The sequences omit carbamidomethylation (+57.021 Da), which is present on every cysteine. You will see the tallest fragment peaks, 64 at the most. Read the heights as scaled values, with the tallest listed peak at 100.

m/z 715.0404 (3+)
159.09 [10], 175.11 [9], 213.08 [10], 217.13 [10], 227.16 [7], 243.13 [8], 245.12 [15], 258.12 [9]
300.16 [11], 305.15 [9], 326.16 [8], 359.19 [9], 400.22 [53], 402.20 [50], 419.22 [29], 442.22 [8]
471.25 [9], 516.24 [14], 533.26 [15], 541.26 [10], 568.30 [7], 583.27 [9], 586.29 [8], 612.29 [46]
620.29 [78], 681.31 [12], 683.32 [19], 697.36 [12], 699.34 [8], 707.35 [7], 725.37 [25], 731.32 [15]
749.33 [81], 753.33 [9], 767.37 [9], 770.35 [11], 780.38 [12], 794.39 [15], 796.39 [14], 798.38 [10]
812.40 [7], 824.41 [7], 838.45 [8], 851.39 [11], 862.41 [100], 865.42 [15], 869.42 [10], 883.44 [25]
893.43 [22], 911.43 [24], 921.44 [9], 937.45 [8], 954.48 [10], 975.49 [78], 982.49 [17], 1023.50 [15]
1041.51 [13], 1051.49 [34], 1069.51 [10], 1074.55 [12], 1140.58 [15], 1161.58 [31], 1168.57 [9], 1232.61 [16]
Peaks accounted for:
- 862.41: y7+
- 749.33: y6+
- 975.49: y8+
- 620.29: y5+
- 400.22: b3+
- 402.20: y3-NH3+
- 612.29: b5+
- 1051.49: b9-H2O+
- 1161.58: y10+
- 419.22: y3+
- 883.44: a7+
- 725.37: b6+
- 911.43: b7+ or b16++
- 893.43: b7-H2O+
- 982.49: b8+
- 1232.61: y11+
- 731.32: y6-H2O+
- 533.26: y4+
- 516.24: y4-NH3+
- 1074.55: y9+
- 697.36: a6+
- 954.48: a8+
- 1069.51: b9+
- 159.09: W immonium
- 1168.57: b10+
- 175.11: y1+
- 305.15: y2-NH3+
- 707.35: b6-H2O+
- 824.41: y14++
Potential peptides:
1. RKDPDLWASVLLESNPFR 99%
Modified residues: none
Error: -10.6 ppm
Share of listed intensity explained: 70%
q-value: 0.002
Species: Sparus aurata
Neutral mass: 2142.099 Da

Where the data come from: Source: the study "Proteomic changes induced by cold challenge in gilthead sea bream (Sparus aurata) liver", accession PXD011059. Species of origin: Sparus aurata. Sample details: material: liver (pool of three fish); time: t0 (start, 18 °C); medium: experimental feed formulation; setting: recirculating aquaculture system tanks; extract: urea/thiourea/CHAPS protein extract, filter-aided tryptic digest. The peptides come from proteins digested with trypsin. These spectra were measured on Q-Tof Ultima. MS2 resolution: low (0.5 m/z tolerance).